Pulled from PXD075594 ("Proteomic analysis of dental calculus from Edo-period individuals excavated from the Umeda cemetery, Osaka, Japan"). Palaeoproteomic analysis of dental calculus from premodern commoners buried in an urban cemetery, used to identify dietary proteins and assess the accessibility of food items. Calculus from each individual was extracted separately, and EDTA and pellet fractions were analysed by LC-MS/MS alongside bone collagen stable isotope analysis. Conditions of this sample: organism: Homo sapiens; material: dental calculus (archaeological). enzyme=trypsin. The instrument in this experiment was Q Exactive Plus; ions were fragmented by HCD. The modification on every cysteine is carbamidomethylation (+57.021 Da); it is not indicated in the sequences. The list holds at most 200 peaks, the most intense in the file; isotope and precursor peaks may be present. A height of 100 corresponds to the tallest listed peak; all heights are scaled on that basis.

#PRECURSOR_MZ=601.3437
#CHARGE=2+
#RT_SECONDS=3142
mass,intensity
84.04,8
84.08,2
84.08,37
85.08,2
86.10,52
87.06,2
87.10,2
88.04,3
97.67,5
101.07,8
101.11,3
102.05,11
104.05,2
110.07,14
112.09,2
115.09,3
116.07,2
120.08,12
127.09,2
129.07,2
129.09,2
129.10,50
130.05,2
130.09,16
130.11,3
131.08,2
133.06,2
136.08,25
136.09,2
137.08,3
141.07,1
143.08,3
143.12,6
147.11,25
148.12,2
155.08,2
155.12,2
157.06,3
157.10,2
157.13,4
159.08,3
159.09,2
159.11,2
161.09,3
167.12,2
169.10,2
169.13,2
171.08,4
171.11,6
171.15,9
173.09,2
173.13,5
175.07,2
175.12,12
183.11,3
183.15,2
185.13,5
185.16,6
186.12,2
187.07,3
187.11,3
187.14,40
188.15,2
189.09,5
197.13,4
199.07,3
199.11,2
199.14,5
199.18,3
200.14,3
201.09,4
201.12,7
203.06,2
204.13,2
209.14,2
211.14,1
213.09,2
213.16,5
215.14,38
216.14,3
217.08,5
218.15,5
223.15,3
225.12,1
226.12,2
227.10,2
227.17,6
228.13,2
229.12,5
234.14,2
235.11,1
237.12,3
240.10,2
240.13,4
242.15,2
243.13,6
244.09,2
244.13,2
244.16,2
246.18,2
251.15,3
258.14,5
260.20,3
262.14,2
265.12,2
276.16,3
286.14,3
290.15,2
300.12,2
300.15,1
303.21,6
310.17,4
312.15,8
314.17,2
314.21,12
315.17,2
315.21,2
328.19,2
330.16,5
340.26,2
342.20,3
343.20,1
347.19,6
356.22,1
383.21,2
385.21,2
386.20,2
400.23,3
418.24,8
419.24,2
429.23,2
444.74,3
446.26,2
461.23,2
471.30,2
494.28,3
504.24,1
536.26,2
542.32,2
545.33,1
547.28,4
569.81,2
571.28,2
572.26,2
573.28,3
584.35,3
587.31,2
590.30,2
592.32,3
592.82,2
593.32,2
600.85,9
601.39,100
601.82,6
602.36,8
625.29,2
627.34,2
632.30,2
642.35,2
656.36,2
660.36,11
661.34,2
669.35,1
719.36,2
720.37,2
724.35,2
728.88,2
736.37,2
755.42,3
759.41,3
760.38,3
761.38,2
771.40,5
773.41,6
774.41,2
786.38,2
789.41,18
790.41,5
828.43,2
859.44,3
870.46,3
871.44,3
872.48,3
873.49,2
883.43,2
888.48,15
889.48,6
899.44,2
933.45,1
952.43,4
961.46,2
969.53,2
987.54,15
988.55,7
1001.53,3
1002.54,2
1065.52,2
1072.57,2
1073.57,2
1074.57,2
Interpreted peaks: y1 (147.11), y2 (303.21), y3 (418.24), y4 (547.28), y5 (660.36), y6 (789.41), y7 (888.48), y7 2+ (444.74), y8 (987.54), y8 2+ (494.28), b2 (215.14), b3 (314.21), b5 (542.32), y1-H2O (129.10), y1-NH3 (130.09), y3-H2O (400.23), y6-H2O (771.40), y6-H2O 2+ (386.20), y7-H2O (870.46), y7-NH3 (871.44), y8-H2O (969.53), b2-H2O (197.13), a2 (187.14), internal-VVE-H2O (310.17), internal-VVE (328.19), internal-VEL (342.20), imm(E-H2O) (84.04), imm(K-NH3) (84.08), imm(L/I) (86.10), imm(D) (88.04), imm(K) (101.11), imm(E) (102.05), imm(R-NH3) (112.09), imm(K-NH3) 13C (85.08), imm(L/I) 13C (87.10), y1-H2O 13C (130.11), y1 13C (148.12), a2 13C (188.15), b2 13C (216.14), y3 13C (419.24), y6 13C (790.41), y7 13C (889.48), y8 13C (988.55)
Best hit: TIVVELEDRK
Probability: 99%
Molecular formula: C52H92N14O18
Precursor mass error: +1.2 ppm
Share of listed intensity explained: 43%
Cleavages seen: 8 of 9
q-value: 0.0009